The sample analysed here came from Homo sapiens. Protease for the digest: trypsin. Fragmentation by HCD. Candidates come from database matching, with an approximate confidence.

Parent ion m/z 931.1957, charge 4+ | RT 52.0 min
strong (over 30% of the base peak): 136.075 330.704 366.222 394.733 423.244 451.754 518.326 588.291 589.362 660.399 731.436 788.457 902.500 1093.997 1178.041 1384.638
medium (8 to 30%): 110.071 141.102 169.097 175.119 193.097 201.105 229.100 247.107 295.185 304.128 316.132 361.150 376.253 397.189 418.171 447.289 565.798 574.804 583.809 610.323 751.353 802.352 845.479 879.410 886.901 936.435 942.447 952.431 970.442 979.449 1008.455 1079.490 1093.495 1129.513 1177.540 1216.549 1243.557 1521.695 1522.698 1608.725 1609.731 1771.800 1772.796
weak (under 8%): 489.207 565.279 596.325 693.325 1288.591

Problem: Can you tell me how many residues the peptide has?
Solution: Its length is 35 residues.

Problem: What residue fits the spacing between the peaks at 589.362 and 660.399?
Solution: Between the peaks lies a gap of 71.037, matching alanine (A), for which the residue mass is 71.037.

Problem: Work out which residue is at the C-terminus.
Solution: Arginine, i.e. R.

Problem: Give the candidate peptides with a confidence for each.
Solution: [TMTpro]-AAAAAAGGGYTAMPAPMSVYSHPAHAEQYPGGMAR 99%

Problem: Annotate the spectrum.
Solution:
immonium H 110.07
immonium Y 136.08
internal PA-28 141.10
internal PA 169.10
y1 175.12
internal MP-28 201.11
internal MP 229.10
internal PMS 316.13
b1 376.25
internal MPAP 397.19
b2 447.29
b3 518.33
y6 588.29
b4 589.36
b5 660.40
b6 731.44
y7 751.35
b7 788.46
b8 845.48
y8 879.41
b9 902.50
y18-18(2+) 970.44
y18(2+) 979.45
y9 1008.46
y10 1079.49
y20(2+) 1093.50
y20(2+) M+1 1094.00
y22(2+) 1177.54
y22(2+) M+1 1178.04
y11 1216.55
y13 1384.64
y14 1521.70
y14 M+1 1522.70
y15 1608.73
y15 M+1 1609.73
y16 1771.80
y16 M+1 1772.80

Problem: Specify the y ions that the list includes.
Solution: y1, y6, y7, y8, y9, y10, y11, y13, y14, y15, y16, y18, y20 and y22.

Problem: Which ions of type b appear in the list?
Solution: b1, b2, b3, b4, b5, b6, b7, b8 and b9.

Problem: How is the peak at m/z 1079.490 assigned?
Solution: For m/z 1079.490, the assignment is y10: the last 10 residues (AEQYPGGMAR), charge 1+.